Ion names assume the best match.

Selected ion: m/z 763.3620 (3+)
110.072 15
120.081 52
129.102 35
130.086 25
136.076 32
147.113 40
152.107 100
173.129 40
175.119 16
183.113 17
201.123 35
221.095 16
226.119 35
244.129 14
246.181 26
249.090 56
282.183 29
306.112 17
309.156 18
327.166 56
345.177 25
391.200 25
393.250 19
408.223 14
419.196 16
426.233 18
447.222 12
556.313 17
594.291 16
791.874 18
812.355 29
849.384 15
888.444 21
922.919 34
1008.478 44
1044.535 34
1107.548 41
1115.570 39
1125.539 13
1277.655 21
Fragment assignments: y1 +K at 147.113, y2 +V at 246.181, y3 +F at 393.250, y4 +Y at 556.313, y9 at 1125.539, y14++ at 791.874, y15++ +D at 849.384, y16++ +F at 922.919, b3 +GSV at 244.129, b4 +T at 345.177, y1-H2O at 129.102, y1-NH3 at 130.086, b3-H2O at 226.119, b4-H2O at 327.166, b5-H2O at 426.233, int(VT-CO) at 173.129, int(VT-H2O) at 183.113, int(VT) at 201.123, H immonium at 110.072, F immonium at 120.081, Y immonium at 136.076
Peptide call: GSVTVFDSQGNAHDMSVYFVK
P(correct): 0.99
Mods: none; Calculated monoisotopic mass: 2287.0579 Da; Intensity explained: 51%; Cleavages seen: 10 of 20; Observed mass: 2287.064 Da

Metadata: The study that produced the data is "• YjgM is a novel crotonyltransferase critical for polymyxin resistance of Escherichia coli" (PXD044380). Derived from Escherichia coli. The study asks whether lysine crotonylation occurs in Escherichia coli and how the crotonyltransferase YjgM affects polymyxin resistance through crotonylation of PmrA. Crotonylated peptides were enriched from whole-cell protein digests and analysed by LC-MS/MS. Only one wild-type run is deposited here. Recorded for this sample: material: whole-cell protein; genotype: wild type; extract: crotonyl-lysine peptide enrichment. Proteolytic enzyme: trypsin. Acquisition: HCD on Q Exactive.